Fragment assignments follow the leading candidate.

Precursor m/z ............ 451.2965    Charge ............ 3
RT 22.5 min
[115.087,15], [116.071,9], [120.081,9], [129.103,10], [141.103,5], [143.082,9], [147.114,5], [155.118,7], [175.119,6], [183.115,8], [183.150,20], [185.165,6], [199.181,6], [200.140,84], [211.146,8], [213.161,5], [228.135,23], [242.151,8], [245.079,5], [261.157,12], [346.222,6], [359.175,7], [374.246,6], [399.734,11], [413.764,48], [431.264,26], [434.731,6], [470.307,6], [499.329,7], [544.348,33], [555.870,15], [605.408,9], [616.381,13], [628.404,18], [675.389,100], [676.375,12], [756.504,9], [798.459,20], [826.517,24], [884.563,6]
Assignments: 147.114 [y1 +K] | 628.404 [y6] | 756.504 [y7 +K] | 884.563 [y8 +Q] | 499.329 [y9++ +L] | 555.870 [y10++ +L] | 605.408 [y11++ +V] | 143.082 [b2 +AA] | 242.151 [b3 +V] | 129.103 [y1-H2O] | 115.087 [a2]
Candidate: AAVLLQKPLASLK
How sure: 99%
Modified residues: none
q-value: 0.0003
Neutral mass: 1350.868 Da
Probable co-eluting peptide: NIMIGLGGK (2+), giving 228.135 [b2] | 261.157 [y3] | 359.175 [b3] | 374.246 [y4] | 431.264 [y5] | 544.348 [y6] | 675.389 [y7]

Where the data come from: organism=Acididesulfobacillus acetoxydans. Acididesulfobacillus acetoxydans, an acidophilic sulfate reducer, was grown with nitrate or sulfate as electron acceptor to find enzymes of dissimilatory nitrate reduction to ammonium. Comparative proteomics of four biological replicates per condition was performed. Recorded for this sample: strain: DSM 29876; material: cells; medium: anoxic basal medium with glycerol and yeast extract; time: mid-exponential phase; treatment: nitrate as electron acceptor (20 mM nitrate). Peptides were produced with trypsin as the protease. Instrument: Orbitrap Exploris 480; fragmentation: HCD.